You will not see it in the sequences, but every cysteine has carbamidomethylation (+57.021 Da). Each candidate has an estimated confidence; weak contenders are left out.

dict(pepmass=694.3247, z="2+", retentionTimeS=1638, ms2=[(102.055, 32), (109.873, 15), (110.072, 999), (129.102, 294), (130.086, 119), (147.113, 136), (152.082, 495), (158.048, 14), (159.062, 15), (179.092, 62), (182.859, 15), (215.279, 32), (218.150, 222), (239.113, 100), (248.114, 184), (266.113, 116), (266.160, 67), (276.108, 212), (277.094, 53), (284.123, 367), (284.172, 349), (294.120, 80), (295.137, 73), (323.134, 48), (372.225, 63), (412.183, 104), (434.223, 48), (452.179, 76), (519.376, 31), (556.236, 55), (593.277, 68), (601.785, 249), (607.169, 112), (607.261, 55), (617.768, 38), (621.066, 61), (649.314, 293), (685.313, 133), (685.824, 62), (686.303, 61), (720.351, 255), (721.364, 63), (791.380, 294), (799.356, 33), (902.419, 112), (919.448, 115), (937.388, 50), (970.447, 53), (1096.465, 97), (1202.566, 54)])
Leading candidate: QGPGEQAAGSASEAK [secure, 99%]
Chemical formula: C55H90N18O24 | Precursor mass error: -1.9 ppm | Intensity explained: 47% | Bond coverage: 8 of 14 | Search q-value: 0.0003 | Order taken from the database: Q1-G2, P3-E5, G9-A11, S12-E13
Peak assignments:
- 102.055: imm E
- 129.102: y1-H2O
- 130.086: y1-NH3
- 147.113: y1
- 218.150: y2
- 266.113: b3-NH3
- 284.123: int. PGE
- 323.134: b4-NH3
- 412.183: int. PGEQ
- 434.223: y4
- 452.179: b5-NH3
- 593.277: y13-NH3 2+
- 601.785: y13 2+
- 649.314: y7
- 685.313: precursor-H2O 2+
- 720.351: y8
- 791.380: y9
- 902.419: y10-NH3
- 919.448: y10
- 1202.566: y13

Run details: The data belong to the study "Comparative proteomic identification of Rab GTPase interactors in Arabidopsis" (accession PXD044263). The sample material stems from Arabidopsis thaliana. Sample details: strain: Col-0; material: roots; treatment: naphthyl acetic acid; dose: 5 µM; time: 3 days after treatment (17 days growth); medium: 0.3x Murashige and Skoog, 1% sucrose, liquid; extract: anti-GFP co-immunoprecipitation of crosslinked microsomes. The proteins had been digested by trypsin. Data were collected on Q Exactive.